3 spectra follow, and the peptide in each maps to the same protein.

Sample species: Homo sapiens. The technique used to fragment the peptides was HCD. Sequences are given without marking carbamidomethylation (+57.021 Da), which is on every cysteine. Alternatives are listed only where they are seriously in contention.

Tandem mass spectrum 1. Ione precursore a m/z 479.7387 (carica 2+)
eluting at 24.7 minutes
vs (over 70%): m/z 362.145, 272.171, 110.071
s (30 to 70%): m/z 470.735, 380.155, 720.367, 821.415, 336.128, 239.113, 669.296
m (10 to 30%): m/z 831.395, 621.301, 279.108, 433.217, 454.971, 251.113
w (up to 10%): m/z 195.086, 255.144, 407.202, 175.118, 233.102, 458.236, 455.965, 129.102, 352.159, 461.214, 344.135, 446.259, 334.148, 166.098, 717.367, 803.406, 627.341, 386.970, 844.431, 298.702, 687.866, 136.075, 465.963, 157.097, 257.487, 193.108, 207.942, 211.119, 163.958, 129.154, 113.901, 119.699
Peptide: HTVYGEPR (99%)
Ion assignments: 110.071 is immonium H; 136.075 is immonium Y; 175.118 is y1+; 211.119 is a2+; 239.113 is b2+; 255.144 is y2-NH3+; 272.171 is y2+; 458.236 is y4+; 470.735 is precursor-H2O++; 621.301 is y5+; 669.296 is b6-H2O+; 720.367 is y6+; 803.406 is y7-H2O+; 821.415 is y7+

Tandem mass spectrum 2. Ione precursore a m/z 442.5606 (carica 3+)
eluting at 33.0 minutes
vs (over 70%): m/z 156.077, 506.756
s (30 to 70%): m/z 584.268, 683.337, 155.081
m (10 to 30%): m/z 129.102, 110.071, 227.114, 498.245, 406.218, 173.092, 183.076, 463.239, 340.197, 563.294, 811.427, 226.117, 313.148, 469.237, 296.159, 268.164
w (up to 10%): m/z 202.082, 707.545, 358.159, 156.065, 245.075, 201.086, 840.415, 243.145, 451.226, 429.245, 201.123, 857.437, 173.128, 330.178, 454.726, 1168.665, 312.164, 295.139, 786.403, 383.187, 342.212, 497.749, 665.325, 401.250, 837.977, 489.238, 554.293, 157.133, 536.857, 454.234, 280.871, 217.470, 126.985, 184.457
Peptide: EALSNKVDELAH (99%)
Ion assignments: 110.071 is immonium H; 156.077 is y1+; 173.092 is a2+; 173.128 is internal LS-CO; 183.076 is b2-H2O+; 201.086 is b2+; 201.123 is internal LS; 202.082 is internal SN; 226.117 is y4-H2O++; 227.114 is y2+; 243.145 is internal NK; 245.075 is internal DE; 296.159 is b3-H2O+; 312.164 is internal SNK-H2O; 330.178 is internal SNK; 340.197 is y3+; 342.212 is internal NKV; 358.159 is internal DEL; 383.187 is b4-H2O+; 406.218 is y7++; 429.245 is internal SNKV; 451.226 is y4-H2O+; 454.234 is y8-H2O++; 454.726 is y8-NH3++; 463.239 is y8++; 469.237 is y4+; 497.749 is y9-H2O++; 498.245 is y9-NH3++; 506.756 is y9++; 554.293 is y10-H2O++; 563.294 is y10++; 584.268 is y5+; 665.325 is y6-H2O+; 683.337 is y6+; 811.427 is y7+; 840.415 is b8-NH3+; 857.437 is b8+

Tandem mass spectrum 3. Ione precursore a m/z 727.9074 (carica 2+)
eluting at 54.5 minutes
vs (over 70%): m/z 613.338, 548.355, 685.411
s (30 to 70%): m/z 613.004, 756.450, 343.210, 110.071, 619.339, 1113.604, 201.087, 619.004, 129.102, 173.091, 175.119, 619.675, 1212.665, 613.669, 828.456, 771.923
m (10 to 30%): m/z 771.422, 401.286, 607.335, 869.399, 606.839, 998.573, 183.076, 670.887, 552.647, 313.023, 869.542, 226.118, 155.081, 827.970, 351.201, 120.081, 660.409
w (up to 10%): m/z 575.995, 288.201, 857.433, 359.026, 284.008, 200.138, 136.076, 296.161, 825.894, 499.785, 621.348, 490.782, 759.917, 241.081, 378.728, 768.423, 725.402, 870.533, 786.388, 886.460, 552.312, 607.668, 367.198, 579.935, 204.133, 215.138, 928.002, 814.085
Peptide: NKVDELAHFLLR (99%)
Ion assignments: 110.071 is immonium H; 120.081 is immonium F; 175.119 is y1+; 226.118 is b2-NH3+; 288.201 is y2+; 378.728 is y6++; 401.286 is y3+; 490.782 is y8-H2O++; 499.785 is y8++; 548.355 is y4+; 606.839 is y10++; 607.335 is y10++ M+1; 670.887 is y11++; 685.411 is y5+; 756.450 is y6+; 869.542 is y7+; 998.573 is y8+; 1113.604 is y9+; 1212.665 is y10+

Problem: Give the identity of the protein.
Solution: Melanoma-associated antigen 4 (MAGEA4, P43358).

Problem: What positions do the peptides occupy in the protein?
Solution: EALSNKVDELAH (108-119), NKVDELAHFLLR (112-123), HTVYGEPR (237-244).

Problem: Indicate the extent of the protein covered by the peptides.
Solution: Coverage by residue: 24 of 317 (8%).